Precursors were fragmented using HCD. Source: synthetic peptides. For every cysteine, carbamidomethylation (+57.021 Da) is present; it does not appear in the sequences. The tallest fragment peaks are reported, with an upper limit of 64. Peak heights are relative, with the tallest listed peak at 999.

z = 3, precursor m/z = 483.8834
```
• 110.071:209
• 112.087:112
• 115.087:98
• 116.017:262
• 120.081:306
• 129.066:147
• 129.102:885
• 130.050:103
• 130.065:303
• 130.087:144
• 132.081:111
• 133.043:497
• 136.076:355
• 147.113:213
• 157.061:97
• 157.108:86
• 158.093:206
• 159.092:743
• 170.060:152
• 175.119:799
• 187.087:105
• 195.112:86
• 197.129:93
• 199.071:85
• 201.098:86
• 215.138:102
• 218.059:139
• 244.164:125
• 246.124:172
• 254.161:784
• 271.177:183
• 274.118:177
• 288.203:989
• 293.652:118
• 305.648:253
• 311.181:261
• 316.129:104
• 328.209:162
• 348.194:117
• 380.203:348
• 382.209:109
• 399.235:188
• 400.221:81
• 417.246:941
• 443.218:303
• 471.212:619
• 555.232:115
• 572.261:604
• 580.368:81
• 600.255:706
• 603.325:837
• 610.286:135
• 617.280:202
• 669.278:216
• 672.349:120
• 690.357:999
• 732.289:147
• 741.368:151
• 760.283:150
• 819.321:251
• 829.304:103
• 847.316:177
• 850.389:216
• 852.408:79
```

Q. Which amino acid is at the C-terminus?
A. R (arginine).

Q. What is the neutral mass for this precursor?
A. Applying (m/z − 1.00728) × 3 yields 1448.628 Da.

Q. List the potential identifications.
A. RPGCECSWELR (almost certain, 99%)

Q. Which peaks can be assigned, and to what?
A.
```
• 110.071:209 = unknown
• 112.087:112 = R-NH3 immonium
• 115.087:98 = unknown
• 116.017:262 = unknown
• 120.081:306 = unknown
• 129.066:147 = unknown
• 129.102:885 = unknown
• 130.050:103 = unknown
• 130.065:303 = unknown
• 130.087:144 = unknown
• 132.081:111 = unknown
• 133.043:497 = C(cam) immonium
• 136.076:355 = unknown
• 147.113:213 = unknown
• 157.061:97 = unknown
• 157.108:86 = y1-H2O+
• 158.093:206 = y1-NH3+
• 159.092:743 = W immonium
• 170.060:152 = unknown
• 175.119:799 = y1+
• 187.087:105 = unknown
• 195.112:86 = unknown
• 197.129:93 = unknown
• 199.071:85 = unknown
• 201.098:86 = unknown
• 215.138:102 = unknown
• 218.059:139 = internal GC
• 244.164:125 = unknown
• 246.124:172 = internal SW-CO
• 254.161:784 = b2+
• 271.177:183 = y2-NH3+
• 274.118:177 = internal SW
• 288.203:989 = y2+
• 293.652:118 = y4-NH3++
• 305.648:253 = unknown
• 311.181:261 = b3+
• 316.129:104 = internal WE
• 328.209:162 = unknown
• 348.194:117 = unknown
• 380.203:348 = unknown
• 382.209:109 = unknown
• 399.235:188 = y3-H2O+
• 400.221:81 = y3-NH3+
• 417.246:941 = y3+
• 443.218:303 = a4+
• 471.212:619 = b4+
• 555.232:115 = unknown
• 572.261:604 = a5+
• 580.368:81 = unknown
• 600.255:706 = b5+
• 603.325:837 = y4+
• 610.286:135 = unknown
• 617.280:202 = unknown
• 669.278:216 = unknown
• 672.349:120 = y5-H2O+
• 690.357:999 = y5+
• 732.289:147 = a6+
• 741.368:151 = unknown
• 760.283:150 = b6+
• 819.321:251 = a7+
• 829.304:103 = b7-H2O+
• 847.316:177 = b7+
• 850.389:216 = y6+
• 852.408:79 = unknown
```

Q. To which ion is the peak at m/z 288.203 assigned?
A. You are looking at y2+ at m/z 288.203, which corresponds to the last 2 residues (LR), charge 1+.

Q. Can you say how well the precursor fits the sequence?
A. The expected m/z is 483.8836, making the error -0.4 ppm.

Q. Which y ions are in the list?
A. y1, y2, y3, y4, y5 and y6.

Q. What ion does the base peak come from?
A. m/z 690.357, ion y5+, the last 5 residues (SWELR), charge 1+.